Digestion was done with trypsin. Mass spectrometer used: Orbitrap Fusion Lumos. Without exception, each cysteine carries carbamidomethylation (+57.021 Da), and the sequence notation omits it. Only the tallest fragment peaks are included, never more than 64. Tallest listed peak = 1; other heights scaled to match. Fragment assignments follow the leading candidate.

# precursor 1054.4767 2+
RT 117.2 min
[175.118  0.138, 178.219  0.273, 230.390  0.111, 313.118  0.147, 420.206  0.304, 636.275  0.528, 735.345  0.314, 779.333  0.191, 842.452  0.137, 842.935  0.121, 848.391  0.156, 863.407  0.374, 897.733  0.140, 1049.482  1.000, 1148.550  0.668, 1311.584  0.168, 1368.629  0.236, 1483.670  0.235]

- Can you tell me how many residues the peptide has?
  Number of residues: 18.

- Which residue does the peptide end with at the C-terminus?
  Arginine (R)

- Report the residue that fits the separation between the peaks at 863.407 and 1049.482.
  Gap 186.075: tryptophan (W), residue mass 186.079.

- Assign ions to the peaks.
  175.118: y1 +R
420.206: y3 +MN
636.275: y5 +TD
735.345: y6 +V
863.407: y7 +Q
1049.482: y8 +W
1148.550: y9 +V
1368.629: y11 +GY
1483.670: y12 +D
779.333: b8-H2O

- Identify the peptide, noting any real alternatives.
  [-17.0265]-QIANSQDGYVWQVTDMNR 99%

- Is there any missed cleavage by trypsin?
  No missed sites.

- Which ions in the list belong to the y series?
  y1, y3, y5, y6, y7, y8, y9, y11 and y12.